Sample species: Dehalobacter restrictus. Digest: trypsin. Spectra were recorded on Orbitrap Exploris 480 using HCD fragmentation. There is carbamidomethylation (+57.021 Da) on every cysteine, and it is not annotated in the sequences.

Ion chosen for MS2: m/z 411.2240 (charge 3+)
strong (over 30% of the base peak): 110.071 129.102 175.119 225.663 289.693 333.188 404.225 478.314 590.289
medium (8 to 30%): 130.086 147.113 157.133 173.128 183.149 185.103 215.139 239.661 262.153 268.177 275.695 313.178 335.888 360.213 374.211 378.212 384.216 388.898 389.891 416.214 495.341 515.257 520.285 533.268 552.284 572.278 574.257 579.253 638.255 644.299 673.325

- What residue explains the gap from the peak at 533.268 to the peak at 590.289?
  Peak-to-peak difference 57.021; matches glycine (G), residue mass 57.021.

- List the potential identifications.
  {"KRPLM[+15.9949]GEAASR": "99%"}

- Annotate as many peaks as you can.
  175.119,y1
262.153,y2
333.188,y3
404.225,y4
533.268,y5
590.289,y6
552.284,y10++
495.341,b4
515.257,y5-H2O
572.278,y6-H2O
673.325,y7-CH4SO
520.285,y10-CH4SO++
268.177,b2-NH3
478.314,b4-NH3
239.661,b4-NH3++
313.178,b5-NH3++
389.891,precursor-CH4SO+++

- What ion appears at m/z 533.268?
  That peak, m/z 533.268, is y5: the last 5 residues (EAASR), charge 1+.